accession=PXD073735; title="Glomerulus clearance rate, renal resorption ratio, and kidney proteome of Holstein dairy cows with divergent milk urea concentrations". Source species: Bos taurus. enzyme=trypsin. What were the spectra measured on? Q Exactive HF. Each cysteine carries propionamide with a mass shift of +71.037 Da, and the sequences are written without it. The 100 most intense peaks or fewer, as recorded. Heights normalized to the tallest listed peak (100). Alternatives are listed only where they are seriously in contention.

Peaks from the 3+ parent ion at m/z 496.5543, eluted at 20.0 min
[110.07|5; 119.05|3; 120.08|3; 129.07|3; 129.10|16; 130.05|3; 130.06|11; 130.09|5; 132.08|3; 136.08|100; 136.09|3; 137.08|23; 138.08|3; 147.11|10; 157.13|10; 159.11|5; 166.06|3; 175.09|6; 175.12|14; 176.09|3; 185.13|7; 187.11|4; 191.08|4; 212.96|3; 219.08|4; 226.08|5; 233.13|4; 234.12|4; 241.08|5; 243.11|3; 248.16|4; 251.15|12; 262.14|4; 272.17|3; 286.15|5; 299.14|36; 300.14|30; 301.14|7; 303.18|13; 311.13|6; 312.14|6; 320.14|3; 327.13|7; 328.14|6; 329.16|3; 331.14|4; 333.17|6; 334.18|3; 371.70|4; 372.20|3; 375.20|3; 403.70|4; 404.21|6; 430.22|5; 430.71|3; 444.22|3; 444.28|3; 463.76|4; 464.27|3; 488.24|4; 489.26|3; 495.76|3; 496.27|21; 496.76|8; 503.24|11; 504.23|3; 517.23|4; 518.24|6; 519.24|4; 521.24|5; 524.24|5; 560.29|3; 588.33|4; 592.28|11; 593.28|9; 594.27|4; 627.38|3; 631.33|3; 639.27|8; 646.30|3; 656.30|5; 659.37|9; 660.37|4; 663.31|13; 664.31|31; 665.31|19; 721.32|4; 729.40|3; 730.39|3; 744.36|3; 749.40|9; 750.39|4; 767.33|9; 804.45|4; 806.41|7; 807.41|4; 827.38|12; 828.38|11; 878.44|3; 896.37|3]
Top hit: LHGSEDQEAW(+31.99)QR [0.90]
Chemical formula: C61H90N20O24 | Matched intensity: 16% | Bonds covered: 8 of 11 | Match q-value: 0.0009 | Order not shown by the fragments: L1-H2, G3-E5
Annotated peaks: {"110.07": "imm H", "175.12": "y1", "251.15": "b2", "286.15": "y2-NH3", "303.18": "y2", "311.13": "b6-H2O++", "320.14": "b6++", "503.24": "y3-H2O", "521.24": "y3", "524.24": "b5", "592.28": "y4", "593.28": "y4 isotope", "639.27": "b6", "721.32": "y5", "767.33": "b7", "896.37": "b8"}